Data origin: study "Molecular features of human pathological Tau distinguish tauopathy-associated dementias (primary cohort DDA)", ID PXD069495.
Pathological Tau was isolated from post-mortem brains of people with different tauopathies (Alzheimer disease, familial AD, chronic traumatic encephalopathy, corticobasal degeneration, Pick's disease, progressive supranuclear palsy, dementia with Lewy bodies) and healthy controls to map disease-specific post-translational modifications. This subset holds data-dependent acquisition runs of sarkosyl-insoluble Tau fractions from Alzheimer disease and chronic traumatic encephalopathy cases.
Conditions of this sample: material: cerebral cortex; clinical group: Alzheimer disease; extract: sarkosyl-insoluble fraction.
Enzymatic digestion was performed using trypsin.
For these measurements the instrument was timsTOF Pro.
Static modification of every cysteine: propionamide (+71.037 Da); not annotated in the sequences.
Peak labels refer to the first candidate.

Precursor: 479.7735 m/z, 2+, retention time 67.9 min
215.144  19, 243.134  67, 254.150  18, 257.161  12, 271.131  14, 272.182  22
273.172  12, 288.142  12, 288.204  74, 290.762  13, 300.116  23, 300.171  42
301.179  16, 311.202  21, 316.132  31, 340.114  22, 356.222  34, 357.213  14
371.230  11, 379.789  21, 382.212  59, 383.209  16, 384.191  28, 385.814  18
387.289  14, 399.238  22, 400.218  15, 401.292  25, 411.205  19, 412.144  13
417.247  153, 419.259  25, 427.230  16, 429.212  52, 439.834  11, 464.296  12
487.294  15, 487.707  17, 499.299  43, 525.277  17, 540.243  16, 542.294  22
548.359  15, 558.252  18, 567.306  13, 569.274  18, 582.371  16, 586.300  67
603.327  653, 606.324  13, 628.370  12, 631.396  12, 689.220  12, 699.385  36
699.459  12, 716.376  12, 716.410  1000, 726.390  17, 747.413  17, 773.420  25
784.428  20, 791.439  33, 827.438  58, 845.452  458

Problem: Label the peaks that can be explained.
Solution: 288.204 = y2 +LR, 417.247 = y3 +E, 603.327 = y4 +W, 716.410 = y5 +L, 845.452 = y6 +E, 243.134 = b2 +LE, 356.222 = b3 +L, 542.294 = b4 +W, 784.428 = b6 +EL, 399.238 = y3-18, 400.218 = y3-17, 586.300 = y4-17, 699.385 = y5-17, 827.438 = y6-18, 300.171 = int. LW, 316.132 = int. WE, 411.205 = int. ELW-18, 429.212 = int. ELW

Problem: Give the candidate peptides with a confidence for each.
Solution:
1. LELWELR (99%)